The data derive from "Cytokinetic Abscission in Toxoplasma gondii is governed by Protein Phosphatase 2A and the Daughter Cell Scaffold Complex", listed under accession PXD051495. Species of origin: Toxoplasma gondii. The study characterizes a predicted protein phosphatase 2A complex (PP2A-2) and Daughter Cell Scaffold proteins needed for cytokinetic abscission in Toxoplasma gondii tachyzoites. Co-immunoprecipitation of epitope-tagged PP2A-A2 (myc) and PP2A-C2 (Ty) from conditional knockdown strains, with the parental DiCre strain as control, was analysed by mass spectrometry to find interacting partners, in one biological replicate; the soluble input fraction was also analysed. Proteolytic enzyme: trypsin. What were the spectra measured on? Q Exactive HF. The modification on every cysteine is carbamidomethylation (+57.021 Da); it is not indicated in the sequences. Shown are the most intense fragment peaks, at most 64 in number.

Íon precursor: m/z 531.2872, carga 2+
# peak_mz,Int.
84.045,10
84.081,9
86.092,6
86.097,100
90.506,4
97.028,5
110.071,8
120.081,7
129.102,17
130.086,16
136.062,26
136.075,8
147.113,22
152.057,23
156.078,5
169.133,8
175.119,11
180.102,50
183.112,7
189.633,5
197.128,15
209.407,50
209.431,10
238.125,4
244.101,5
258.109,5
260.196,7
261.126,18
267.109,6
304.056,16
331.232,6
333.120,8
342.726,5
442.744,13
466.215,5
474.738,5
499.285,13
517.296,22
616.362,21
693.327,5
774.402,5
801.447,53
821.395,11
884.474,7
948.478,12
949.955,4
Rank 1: IM(+15.99)GQVGEAIK (0.99)
Molecular formula: C45H80N12O15S | Error: +1.1 ppm | Bonds covered: 7 of 9 | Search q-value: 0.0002 | From protein: L-lactate dehydrogenase (MDH, A0A125YSM5) | Residues: 294-303 | Taxon: Toxoplasma gondii | Precursor neutral mass: 1060.560 Da | Order not shown by the fragments: G3-Q4, G6-E7
Ion assignments: 84.05 = E-H2O immonium; 84.08 = K-NH3 immonium; 86.10 = L/I immonium; 129.10 = y(1)-H2O; 130.09 = y(1)-NH3; 147.11 = y(1); 197.13 = b(2)-CH4SO; 258.11 = internal GEA; 260.20 = y(2); 261.13 = b(2); 331.23 = y(3); 333.12 = internal M(+15.99)GQ; 442.74 = y(9)-CH4SO^2+; 474.74 = y(9)^2+; 499.29 = y(5)-H2O; 517.30 = y(5); 616.36 = y(6); 801.45 = y(8); 948.48 = y(9)